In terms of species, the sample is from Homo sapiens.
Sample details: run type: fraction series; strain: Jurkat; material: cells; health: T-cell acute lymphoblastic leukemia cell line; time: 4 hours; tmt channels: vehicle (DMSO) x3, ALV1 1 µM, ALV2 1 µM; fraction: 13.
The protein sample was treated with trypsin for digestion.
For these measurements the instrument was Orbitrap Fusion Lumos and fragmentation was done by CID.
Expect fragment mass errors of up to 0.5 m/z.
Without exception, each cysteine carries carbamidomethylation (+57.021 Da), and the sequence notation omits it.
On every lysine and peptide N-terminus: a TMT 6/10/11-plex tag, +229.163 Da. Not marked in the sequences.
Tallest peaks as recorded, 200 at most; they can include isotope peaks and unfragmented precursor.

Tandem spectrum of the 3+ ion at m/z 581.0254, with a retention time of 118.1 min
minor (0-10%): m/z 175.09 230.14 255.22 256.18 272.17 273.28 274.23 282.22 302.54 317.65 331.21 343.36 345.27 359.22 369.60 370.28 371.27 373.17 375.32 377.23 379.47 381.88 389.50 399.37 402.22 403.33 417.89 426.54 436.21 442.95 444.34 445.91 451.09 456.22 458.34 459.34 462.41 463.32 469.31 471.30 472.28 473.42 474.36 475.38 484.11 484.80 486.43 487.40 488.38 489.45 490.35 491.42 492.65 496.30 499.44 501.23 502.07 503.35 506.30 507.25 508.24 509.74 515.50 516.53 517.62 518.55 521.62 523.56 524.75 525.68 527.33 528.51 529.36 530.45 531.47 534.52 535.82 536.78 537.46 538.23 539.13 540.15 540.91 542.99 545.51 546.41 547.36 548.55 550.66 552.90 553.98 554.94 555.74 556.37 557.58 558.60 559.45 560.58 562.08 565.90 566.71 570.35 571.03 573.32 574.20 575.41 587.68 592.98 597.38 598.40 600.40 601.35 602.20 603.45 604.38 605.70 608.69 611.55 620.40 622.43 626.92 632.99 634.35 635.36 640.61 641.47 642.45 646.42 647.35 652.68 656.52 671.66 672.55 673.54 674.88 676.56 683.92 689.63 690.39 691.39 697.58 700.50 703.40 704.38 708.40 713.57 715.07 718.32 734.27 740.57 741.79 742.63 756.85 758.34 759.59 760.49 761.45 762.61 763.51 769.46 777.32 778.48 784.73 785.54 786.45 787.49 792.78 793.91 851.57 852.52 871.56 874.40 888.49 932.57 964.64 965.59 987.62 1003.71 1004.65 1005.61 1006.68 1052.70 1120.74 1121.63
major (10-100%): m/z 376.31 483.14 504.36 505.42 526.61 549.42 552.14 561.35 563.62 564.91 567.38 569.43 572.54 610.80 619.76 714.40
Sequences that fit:
- PTAAAPIISSVQK, probability 99%
Mods: only the fixed ones
Precursor mass error: -0.4 ppm
Explained intensity: 34%
Bond coverage: 7 of 12
From protein: Polyphosphoinositide phosphatase (FIG4, Q92562)
Position in protein: 2-14
Taxon: Homo sapiens
Identified fragments: {"610.80": "b11-H2O(2+)", "504.36": "y2", "483.14": "b8(2+)", "505.42": "y2 iso1", "376.31": "y1", "619.76": "b11(2+)", "526.61": "b9(2+)", "603.45": "y3", "377.23": "y1 iso1", "690.39": "y4", "851.57": "b7", "641.47": "b5", "691.39": "y4 iso1"}